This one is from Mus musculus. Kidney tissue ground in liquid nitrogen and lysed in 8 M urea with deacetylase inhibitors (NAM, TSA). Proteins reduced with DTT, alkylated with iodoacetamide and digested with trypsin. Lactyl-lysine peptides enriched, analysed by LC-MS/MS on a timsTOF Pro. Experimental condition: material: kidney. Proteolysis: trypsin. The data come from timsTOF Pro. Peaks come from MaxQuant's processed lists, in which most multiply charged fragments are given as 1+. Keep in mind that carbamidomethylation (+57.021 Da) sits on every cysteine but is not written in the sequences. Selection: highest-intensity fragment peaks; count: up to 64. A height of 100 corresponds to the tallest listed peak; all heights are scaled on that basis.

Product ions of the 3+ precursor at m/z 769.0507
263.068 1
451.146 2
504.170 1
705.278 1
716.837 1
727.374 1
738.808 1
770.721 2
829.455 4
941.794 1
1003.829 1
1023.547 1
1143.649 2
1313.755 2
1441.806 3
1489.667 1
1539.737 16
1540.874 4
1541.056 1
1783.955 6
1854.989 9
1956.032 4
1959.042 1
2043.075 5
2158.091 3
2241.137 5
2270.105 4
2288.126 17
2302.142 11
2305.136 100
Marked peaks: 829.455: y7, 1441.806: y12, 1540.874: y13 +V, 1783.955: y15 +NE, 1854.989: y16 +A, 1956.032: y17 +T, 2043.075: y18 +S, 2158.091: y19 +D, 263.068: b2 +M[+15.9949]D, 451.146: b4 +ST, 504.170: b5-18, 2305.136: p
Proposed sequence: M[+15.9949]DSTANEVEAVK[+86.0368]VHSFPTLK - 40%